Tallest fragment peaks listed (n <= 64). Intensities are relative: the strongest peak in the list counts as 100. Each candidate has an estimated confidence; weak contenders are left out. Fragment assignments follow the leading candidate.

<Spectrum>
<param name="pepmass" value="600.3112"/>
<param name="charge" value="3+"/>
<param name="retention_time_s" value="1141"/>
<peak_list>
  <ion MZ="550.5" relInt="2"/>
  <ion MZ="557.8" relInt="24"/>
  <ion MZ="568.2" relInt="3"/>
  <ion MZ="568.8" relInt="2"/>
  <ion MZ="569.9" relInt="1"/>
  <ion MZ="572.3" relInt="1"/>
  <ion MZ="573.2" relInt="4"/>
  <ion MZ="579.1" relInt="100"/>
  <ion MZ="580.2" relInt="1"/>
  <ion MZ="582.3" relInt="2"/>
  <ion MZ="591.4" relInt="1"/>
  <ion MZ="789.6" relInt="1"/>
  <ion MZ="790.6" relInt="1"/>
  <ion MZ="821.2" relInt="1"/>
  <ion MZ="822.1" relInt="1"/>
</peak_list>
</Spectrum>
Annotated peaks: y8++ = 579.1
Shortlist: {"(tmt)-NVEAM(ox)SGM(ox)EGRK(tmt)": 0.75}
Neutral mass: 1797.912 Da

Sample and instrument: The analysed material came from Mus musculus. Proteins were cut into peptides with trypsin. Instrument used: Orbitrap Fusion Lumos. Fragmentation used: CID. Fragment tolerance: 0.5 m/z.